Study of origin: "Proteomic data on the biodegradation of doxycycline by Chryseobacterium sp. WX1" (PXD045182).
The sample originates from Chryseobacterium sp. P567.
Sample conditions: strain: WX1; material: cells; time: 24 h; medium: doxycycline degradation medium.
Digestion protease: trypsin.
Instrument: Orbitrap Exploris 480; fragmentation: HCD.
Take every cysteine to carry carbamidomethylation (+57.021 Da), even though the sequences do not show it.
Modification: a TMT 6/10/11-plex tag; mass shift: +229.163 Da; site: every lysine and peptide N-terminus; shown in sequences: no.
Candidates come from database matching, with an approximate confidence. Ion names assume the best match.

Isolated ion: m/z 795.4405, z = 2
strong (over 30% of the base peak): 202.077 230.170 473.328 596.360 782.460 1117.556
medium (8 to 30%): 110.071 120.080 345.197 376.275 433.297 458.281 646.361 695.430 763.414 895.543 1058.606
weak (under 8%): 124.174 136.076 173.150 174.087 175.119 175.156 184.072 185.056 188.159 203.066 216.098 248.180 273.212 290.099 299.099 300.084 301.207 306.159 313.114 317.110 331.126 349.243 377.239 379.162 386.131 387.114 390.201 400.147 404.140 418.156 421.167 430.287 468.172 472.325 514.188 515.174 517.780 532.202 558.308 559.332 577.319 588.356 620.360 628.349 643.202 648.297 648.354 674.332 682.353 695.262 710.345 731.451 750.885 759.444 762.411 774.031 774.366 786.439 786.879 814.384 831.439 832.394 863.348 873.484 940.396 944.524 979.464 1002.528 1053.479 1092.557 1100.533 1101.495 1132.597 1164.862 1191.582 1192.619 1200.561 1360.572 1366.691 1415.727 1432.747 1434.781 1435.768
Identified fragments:
- y1, 376.275
- y2, 473.328
- y3, 588.356
- y5, 831.439
- y6, 944.524
- y8, 1132.597
- b1, 345.197
- b2, 458.281
- b3, 559.332
- b4, 646.361
- b5, 759.444
- b6, 873.484
- b7, 1002.528
- b8, 1117.556
- b4-H2O, 628.349
- b8-NH3, 1100.533
- a2, 430.287
- a5, 731.451
- p-H2O(2+), 786.439
- intact tag, 230.170
Best match: DITSLNEDPK
Assignment confidence: toss-up
Close rivals: DLTSLNEDPK (toss-up)